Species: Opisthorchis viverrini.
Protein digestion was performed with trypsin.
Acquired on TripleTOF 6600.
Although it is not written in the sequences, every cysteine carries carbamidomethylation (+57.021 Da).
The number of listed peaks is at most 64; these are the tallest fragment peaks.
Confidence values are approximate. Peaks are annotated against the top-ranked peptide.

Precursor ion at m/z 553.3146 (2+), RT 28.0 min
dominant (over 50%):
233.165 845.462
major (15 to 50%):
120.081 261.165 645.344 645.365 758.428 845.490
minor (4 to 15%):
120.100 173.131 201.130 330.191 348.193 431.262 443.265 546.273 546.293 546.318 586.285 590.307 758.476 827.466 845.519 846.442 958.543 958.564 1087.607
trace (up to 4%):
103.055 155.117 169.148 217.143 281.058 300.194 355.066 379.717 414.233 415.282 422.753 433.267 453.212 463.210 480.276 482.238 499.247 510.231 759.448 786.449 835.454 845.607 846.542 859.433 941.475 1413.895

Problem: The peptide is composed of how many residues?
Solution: A total of 10 residues.

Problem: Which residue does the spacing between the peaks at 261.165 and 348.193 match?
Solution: Spacing 87.028 -> serine (S), residue mass 87.032.

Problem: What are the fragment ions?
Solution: {"imm. F": 120.081, "a2": 233.165, "b2": 261.165, "int SIV": 300.194, "b3-H2O": 330.191, "b3": 348.193, "y7^2": 379.717, "y4-NH3": 414.233, "y4": 431.262, "b4-H2O": 443.265, "y5": 546.293, "y6": 645.365, "y7": 758.428, "y8-H2O": 827.466, "y8": 845.462, "b8": 846.442, "y9": 958.564}

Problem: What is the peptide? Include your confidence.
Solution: FLSIVDGNLK
Confidence: 0.99

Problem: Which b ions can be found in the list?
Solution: b2, b3 and b8.